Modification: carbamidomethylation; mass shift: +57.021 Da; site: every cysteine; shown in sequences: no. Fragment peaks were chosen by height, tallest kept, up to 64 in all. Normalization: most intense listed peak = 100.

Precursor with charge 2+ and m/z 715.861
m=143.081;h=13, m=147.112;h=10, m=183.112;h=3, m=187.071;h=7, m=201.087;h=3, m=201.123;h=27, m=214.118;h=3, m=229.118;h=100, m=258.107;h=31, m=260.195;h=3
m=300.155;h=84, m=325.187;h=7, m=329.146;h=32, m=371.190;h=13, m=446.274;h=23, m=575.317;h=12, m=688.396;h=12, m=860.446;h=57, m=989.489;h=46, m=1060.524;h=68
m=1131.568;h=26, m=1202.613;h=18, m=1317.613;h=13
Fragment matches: y1 (147.112), y2 (260.195), y3 (446.274), y4 (575.317), y5 (688.396), y7 (860.446), y8 (989.489), y9 (1060.524), y10 (1131.568), y12 (1317.613), b2 (229.118), b3 (300.155), b4 (371.190), a2 (201.123), int(AA) (143.081), int(DA) (187.071), int(AE) (201.087), int(AAA) (214.118), int(DAA) (258.107), int(DAAA) (329.146)
Proposed sequence: IDAAAEGDIEWLK - 99%
Modified residues: none
Theoretical neutral mass: 1429.7089 Da
Share of listed intensity explained: 95%
Protein: Valine--tRNA ligase (valS, Q88P76)
Residues: 786-798
Neutral mass: 1429.707 Da
Residues the ladder does not order: G7-D8

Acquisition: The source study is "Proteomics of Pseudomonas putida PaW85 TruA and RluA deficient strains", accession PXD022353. The sample is from Pseudomonas putida KT2440. The sample: strain: PaW85 (KT2440 isogenic); material: whole cells; genotype: wild type; medium: M9 glucose + casamino acids; time: mid-log phase. Protein cleavage by trypsin. These spectra were measured on LTQ Orbitrap XL.